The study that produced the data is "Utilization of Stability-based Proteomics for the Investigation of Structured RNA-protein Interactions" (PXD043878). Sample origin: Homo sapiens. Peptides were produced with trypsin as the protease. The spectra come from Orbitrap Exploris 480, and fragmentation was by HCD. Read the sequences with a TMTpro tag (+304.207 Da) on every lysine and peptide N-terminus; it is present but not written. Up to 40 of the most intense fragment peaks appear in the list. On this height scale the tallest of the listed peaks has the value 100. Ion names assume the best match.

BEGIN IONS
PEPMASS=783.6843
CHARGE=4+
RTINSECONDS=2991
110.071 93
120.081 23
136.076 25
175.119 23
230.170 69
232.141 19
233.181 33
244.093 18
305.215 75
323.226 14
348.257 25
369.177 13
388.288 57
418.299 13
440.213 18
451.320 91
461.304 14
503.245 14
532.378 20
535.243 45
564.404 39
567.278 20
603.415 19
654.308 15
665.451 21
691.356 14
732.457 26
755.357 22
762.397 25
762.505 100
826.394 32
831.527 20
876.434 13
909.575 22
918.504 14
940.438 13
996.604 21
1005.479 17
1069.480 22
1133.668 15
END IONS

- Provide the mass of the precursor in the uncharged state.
  Neutral mass = 4 × (m/z − 1.00728) = 3130.708 Da.

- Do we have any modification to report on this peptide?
  Yes, specifically oxidation on M1.

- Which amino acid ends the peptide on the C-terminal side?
  It is lysine (K).

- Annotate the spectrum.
  451.320 y1
564.404 y2
665.451 y3
762.505 y4
909.575 y5
996.604 y6
1133.668 y7
567.278 b2
654.308 b3
755.357 b4
826.394 b5
940.438 b6
1069.480 b7
691.356 b4-CH4SO
762.397 b5-CH4SO
876.434 b6-CH4SO
1005.479 b7-CH4SO
244.093 int NE
532.378 int VK
603.415 int AVK
732.457 int EAVK
110.071 H immonium
120.081 F immonium
305.215 tag ion

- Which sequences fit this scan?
  M(+15.99)DSTANEVEAVKVHSFPTLK (99%)

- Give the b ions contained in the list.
  b2, b3, b4, b5, b6 and b7.

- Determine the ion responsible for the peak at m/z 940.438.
  m/z 940.438 is identified as b6, representing the first 6 residues (MDSTAN), charge 1+.